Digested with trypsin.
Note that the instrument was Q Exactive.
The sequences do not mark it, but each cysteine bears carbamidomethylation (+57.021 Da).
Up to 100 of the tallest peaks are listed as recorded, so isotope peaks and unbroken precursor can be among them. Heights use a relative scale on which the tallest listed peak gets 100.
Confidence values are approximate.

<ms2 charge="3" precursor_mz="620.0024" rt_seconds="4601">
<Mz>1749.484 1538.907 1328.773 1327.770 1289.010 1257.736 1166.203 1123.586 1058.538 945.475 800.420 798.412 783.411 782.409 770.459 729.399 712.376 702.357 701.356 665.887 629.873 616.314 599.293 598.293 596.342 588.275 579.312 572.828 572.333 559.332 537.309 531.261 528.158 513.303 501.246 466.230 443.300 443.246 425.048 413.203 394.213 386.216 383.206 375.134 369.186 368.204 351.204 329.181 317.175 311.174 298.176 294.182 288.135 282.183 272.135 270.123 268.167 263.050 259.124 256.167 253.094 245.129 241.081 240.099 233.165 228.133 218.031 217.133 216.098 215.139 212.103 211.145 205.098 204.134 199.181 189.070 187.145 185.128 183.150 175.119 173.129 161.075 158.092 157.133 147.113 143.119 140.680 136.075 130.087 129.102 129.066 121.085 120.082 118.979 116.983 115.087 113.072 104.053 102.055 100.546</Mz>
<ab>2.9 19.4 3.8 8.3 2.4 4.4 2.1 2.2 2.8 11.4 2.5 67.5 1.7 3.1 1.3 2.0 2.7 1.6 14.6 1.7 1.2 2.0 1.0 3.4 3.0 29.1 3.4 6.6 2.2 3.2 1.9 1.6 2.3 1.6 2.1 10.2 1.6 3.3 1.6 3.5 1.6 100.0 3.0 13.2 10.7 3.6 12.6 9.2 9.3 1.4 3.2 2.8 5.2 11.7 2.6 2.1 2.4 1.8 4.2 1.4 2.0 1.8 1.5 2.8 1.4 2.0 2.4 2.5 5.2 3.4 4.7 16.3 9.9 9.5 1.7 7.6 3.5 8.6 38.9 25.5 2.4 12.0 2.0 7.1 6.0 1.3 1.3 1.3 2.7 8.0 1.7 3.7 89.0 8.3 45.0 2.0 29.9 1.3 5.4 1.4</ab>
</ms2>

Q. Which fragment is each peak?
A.
175.119: y1 +R
386.216: y3 +PN
501.246: y4 +D
588.275: y5 +S
701.356: y6 +I
798.412: y7 +P
945.475: y8 +F
288.135: b2 +WT
616.314: b5 +ITN
729.399: b6 +I
800.420: b7 +A
158.092: y1-NH3
272.135: y2-NH3
368.204: y3-H2O
369.186: y3-NH3
270.123: b2-H2O
383.206: b3-H2O
598.293: b5-H2O
712.376: b6-NH3
782.409: b7-H2O
157.133: internal-IA-CO
183.150: internal-PI-CO
185.128: internal-IA
187.145: internal-TI-CO
211.145: internal-PI
212.103: internal-PN
215.139: internal-TI
216.098: internal-TN
217.133: internal-FP-CO
228.133: internal-NI
245.129: internal-FP
298.176: internal-PIS
311.174: internal-ITN-H2O
329.181: internal-ITN
413.203: internal-PISD
120.082: F immonium
121.085: F immonium iso1
599.293: b5-H2O iso1
702.357: y6 iso1
783.411: b7-H2O iso1

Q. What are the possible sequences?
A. WTITNIAIFPISDPNR
How sure: near certain
Other contenders: -

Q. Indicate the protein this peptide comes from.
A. Lipoprotein (TPHV1_290003, A0A0B7GZJ0, Treponema phagedenis), residues 293 to 308 (not unique: other genes encoding it, 1).